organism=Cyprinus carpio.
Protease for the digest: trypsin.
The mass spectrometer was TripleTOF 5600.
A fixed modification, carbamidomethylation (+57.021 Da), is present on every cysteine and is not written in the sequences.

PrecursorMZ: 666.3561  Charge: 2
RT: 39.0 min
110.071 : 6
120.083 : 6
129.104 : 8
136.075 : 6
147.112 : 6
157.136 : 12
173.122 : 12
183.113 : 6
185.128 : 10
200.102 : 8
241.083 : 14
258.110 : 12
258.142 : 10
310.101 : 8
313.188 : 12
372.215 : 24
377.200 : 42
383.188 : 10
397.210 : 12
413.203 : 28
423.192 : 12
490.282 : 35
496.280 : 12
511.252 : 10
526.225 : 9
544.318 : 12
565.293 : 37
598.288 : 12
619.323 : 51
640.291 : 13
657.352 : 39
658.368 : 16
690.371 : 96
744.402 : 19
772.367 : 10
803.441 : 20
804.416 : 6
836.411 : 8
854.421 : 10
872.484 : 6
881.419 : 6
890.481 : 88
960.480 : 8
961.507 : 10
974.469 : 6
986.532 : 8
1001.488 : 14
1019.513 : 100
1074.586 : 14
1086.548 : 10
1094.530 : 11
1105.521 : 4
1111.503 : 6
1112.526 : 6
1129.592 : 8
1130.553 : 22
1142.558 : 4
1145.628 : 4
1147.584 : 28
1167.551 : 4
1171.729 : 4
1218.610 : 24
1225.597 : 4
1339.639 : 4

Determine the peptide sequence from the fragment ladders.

Precursor at m/z 666.3561 and 2+, hence neutral mass 1330.698 Da.

y series, reading in from the C-terminus, initial value water plus a proton (19.018):
y1 147.112: +128.094 = K
y3 377.200: +230.088 = a gap consistent with E + T
y4 490.282: +113.082 = L/I
y5 619.323: +129.041 = E
y6 690.371: +71.048 = A
y7 803.441: +113.070 = L/I
y8 890.481: +87.040 = S
y9 1019.513: +129.032 = E
y10 1147.584: +128.071 = Q
y11 1218.610: +71.026 = A
MH+ minus the last y ion: 113.09 = L/I

b series from the N-terminal end, starting value H+ (1.007):
b2 185.128: +184.121 = a gap consistent with A + L/I
b3 313.188: +128.060 = Q

So far the sequence reads LAQESLAEL<230.088>K, with masses in place of the unread parts. Mass does not tell L from I, so L stands for either.

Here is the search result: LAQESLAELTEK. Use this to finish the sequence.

TE weighs 230.090, for the gap of 230.088.
Calculated mass 1330.698 Da; observed 1330.698 Da.

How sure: 99%
Peak identities: y1 at 147.11, a2 at 157.14, b2 at 185.13, int. AQ at 200.10, y2-H2O at 258.14, b3 at 313.19, y3 at 377.20, y4 at 490.28, b5-H2O at 511.25, y10-H2O++ at 565.29, y5 at 619.32, precursor-H2O++ at 657.35, y6 at 690.37, y7 at 803.44, y8-H2O at 872.48, y8 at 890.48, y9-H2O at 1001.49, y9 at 1019.51, y10-H2O at 1129.59, y10-NH3 at 1130.55, y10 at 1147.58, y11 at 1218.61